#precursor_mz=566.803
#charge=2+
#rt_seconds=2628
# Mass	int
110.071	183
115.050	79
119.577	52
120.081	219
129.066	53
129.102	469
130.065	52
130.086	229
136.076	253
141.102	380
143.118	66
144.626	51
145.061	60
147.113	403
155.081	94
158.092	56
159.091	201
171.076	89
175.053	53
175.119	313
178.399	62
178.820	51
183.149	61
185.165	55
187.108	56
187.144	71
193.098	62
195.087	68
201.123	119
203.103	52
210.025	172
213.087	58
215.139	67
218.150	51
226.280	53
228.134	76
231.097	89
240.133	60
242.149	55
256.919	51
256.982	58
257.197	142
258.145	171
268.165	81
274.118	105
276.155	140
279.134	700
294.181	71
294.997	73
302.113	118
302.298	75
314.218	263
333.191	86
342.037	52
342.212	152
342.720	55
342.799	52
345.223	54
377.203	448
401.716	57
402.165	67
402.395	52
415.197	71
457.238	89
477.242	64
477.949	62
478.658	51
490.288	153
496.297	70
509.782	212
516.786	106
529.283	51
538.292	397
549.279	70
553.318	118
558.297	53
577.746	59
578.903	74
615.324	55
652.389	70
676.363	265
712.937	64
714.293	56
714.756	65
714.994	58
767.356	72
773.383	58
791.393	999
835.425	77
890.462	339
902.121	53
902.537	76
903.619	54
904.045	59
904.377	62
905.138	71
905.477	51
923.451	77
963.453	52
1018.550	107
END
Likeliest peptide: K[GG]VDWLTEK
Posterior probability: 99%
Theoretical neutral mass: 1131.5924 Da | Matched intensity: 36% | Cleavages seen: 7 of 7 | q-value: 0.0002
Peak identities:
791.393  y6
129.102  y1-H2O
377.203  y3
147.113  y1
890.462  y7
676.363  y5
314.218  a2
130.086  y1-NH3
159.091  imm W
258.145  y2-H2O
490.288  y4
342.212  b2
276.155  y2
457.238  b3
415.197  int. DWL
773.383  y6-H2O

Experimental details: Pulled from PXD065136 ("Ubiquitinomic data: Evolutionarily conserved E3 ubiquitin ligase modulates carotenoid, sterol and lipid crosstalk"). Sample organism: Phaffia rhodozyma. Proteins were extracted from 12 h cultures in urea buffer, alkylated with iodoacetamide, digested with trypsin and desalted on C18. K-ε-GG peptides were enriched by antibody. Analysis used nanoLC C18 on a Q Exactive HF-X in positive mode, DDA top20 with HCD. Sample conditions: strain: CBS 6938; genotype: wild type; material: cells; time: 12 h culture; extract: K-ε-GG ubiquitin remnant peptide enrichment. Digestion: trypsin. The fragmentation method was HCD, and the measurements were made on Q Exactive HF-X.